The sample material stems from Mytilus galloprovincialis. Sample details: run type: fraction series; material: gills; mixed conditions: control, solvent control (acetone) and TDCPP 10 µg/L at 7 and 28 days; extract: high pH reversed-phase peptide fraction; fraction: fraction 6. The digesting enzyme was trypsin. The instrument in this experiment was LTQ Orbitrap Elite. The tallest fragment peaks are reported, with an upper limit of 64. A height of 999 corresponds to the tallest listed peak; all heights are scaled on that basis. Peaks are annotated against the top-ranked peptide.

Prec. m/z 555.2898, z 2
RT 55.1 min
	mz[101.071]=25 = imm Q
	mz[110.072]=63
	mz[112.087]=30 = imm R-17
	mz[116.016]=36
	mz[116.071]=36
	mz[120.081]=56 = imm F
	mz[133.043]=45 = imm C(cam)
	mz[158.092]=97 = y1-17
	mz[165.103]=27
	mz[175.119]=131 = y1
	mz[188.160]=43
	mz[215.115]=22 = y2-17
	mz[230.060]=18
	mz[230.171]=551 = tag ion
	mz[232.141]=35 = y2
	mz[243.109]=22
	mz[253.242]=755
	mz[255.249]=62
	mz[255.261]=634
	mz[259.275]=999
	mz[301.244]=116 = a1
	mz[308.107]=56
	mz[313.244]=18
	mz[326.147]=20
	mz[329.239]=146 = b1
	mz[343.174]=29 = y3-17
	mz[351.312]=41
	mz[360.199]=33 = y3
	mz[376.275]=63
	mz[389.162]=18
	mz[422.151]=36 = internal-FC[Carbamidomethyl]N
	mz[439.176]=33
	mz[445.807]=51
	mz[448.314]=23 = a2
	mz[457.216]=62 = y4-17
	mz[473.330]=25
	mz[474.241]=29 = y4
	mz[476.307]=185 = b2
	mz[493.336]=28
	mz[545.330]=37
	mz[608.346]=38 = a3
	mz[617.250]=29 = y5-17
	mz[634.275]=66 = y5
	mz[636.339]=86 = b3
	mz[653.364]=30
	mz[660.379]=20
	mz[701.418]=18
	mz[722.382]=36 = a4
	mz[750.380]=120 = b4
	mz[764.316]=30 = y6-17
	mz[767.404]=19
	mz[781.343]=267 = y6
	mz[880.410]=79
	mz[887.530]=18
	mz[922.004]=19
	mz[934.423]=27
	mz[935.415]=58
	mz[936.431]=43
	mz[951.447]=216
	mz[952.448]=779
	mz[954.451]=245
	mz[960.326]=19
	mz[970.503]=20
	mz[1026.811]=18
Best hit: [TMT6plex]-VFC[Carbamidomethyl]NQGR
ID confidence: confident, 99%
Modified residues: a TMT 6/10/11-plex tag on the N-terminus and carbamidomethylation on C3; Formula: C44[13C]4H77N14[15N]O13S; Theoretical neutral mass: 1108.5651 Da; Mass error: -0.0 ppm; Matched intensity: 33%; Bonds covered: 6 of 6; Precursor neutral mass: 1108.565 Da; Order not shown by the fragments: none